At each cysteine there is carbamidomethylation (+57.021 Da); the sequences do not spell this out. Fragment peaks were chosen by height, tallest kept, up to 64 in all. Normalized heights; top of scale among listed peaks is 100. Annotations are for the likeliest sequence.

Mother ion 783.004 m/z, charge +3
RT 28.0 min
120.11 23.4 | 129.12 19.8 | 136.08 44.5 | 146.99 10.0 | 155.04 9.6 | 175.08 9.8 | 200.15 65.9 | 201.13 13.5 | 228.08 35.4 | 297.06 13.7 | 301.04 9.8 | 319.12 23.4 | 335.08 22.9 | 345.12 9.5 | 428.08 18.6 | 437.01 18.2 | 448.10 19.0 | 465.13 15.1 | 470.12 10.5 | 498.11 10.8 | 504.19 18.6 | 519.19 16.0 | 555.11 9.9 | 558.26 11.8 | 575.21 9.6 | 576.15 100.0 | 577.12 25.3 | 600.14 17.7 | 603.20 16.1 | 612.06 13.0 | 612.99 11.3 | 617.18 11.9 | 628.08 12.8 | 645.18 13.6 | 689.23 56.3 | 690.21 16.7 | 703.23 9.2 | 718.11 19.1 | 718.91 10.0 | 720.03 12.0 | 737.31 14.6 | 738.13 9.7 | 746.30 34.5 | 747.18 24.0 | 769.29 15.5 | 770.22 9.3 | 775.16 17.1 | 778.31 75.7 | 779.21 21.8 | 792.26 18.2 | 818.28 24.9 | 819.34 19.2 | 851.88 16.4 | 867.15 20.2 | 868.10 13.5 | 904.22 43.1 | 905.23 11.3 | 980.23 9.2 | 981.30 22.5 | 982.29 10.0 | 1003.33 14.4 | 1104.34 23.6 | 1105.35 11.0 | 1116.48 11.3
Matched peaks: y6 (576.15); y15^2 (778.31); y7 (689.23); imm. Y (136.08); y6 isotope (577.12); y8 (818.28); b10 (1104.34); imm. F (120.11); y3 (319.12); b3 (335.08); y9 (981.30); y4 (448.10); b6 (792.26); b6-NH3 (775.16); y7 isotope (690.21); y16^2 (851.88); y5 (519.19); b5 (645.18); a5 (617.18); b10 isotope (1105.35); b4 (498.11); a4 (470.12); y9 isotope (982.29); y1 (175.08); y3-H2O (301.04); y7^2 (345.12)
Suggested sequence: YGNYFFPGTGDM(+15.99)YEIGAESGR [high, 98%]
Formula: C105H143N25O35S
Calculated monoisotopic mass: 2345.9899 Da
Bonds covered: 13 of 20
Protein: Histone deacetylase (HDAC3, Q9VNC2)
Location: 200-220
Species: Drosophila melanogaster

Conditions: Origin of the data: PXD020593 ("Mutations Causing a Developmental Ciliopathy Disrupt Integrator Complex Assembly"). The study's record names Drosophila melanogaster and Homo sapiens. Sample conditions: strain: S2. Digested with trypsin. The mass spectrometer used for acquisition was Orbitrap Fusion. MS2 resolution: low (0.5 m/z tolerance).